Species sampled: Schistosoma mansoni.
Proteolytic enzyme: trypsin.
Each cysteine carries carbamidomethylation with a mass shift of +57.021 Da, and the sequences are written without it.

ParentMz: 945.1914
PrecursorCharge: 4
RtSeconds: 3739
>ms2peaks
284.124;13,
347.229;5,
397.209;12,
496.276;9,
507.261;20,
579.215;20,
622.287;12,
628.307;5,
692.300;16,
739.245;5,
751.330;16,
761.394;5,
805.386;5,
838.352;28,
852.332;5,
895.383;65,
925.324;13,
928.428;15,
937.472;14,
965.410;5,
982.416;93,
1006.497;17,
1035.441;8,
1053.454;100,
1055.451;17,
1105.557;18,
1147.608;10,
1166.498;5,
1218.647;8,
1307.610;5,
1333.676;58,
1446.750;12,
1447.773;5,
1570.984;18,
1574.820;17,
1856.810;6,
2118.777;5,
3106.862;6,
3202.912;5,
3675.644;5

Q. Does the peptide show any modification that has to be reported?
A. Nope.

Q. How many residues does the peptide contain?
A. It has 35 residues.

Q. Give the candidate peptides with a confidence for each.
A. DAPLVAGHTGSVLDIQWCPHNDDLIASGSEDCTVK
Confidence: near certain, 99%

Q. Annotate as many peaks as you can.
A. 284.124 (b3), 347.229 (y3), 397.209 (b4), 496.276 (b5), 507.261 (y4), 579.215 (internal PHNDD), 622.287 (y5), 692.300 (internal PHNDDL), 751.330 (y6), 761.394 (b8), 895.383 (y8), 982.416 (y9), 1006.497 (b11), 1035.441 (y10-H2O), 1053.454 (y10), 1105.557 (b12), 1166.498 (y20 2+), 1218.647 (b13), 1333.676 (b14), 1446.750 (b15), 1574.820 (b16)

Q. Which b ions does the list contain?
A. b3, b4, b5, b8, b11, b12, b13, b14, b15 and b16.

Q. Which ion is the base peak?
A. The ion at m/z 1053.454 is y10, corresponding to the last 10 residues (ASGSEDCTVK), charge 1+.

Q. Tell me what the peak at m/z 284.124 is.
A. That's b3 at m/z 284.124, in other words the first 3 residues (DAP), charge 1+.